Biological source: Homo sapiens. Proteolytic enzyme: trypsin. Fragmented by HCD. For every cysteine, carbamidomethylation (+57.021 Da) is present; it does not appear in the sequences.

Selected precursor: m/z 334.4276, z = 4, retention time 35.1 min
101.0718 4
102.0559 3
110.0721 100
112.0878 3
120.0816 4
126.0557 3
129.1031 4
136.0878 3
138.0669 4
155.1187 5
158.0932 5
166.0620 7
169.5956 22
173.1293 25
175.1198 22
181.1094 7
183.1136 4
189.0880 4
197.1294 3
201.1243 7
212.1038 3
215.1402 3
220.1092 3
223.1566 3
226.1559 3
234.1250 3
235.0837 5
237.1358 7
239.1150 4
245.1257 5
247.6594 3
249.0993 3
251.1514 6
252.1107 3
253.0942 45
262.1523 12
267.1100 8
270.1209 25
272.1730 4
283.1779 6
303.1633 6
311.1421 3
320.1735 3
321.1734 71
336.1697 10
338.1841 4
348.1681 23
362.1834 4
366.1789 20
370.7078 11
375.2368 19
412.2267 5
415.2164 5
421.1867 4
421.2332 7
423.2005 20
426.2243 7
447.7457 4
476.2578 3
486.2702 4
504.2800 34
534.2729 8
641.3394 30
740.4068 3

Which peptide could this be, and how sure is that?
HDIGATVHELSR (0.99)

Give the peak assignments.
imm(E) 102.0559
imm(H) 110.0721
imm(R-NH3) 112.0878
y1-NH3 158.0932
internal TV-CO 173.1293
y1 175.1198
internal TV-H2O 183.1136
internal TV 201.1243
b4^2 212.1038
b2-H2O 235.0837
internal VH 237.1358
internal HE-CO 239.1150
y2-NH3 245.1257
internal HE-H2O 249.0993
b2 253.0942
y2 262.1523
internal HE 267.1100
y5^2 321.1734
a3 338.1841
b3-H2O 348.1681
b3 366.1789
y6^2 370.7078
y3 375.2368
y7-H2O^2 412.2267
y7^2 421.2332
b4 423.2005
y8-H2O^2 447.7457
y9-H2O^2 476.2578
y4-H2O 486.2702
y4 504.2800
y5 641.3394
y6 740.4068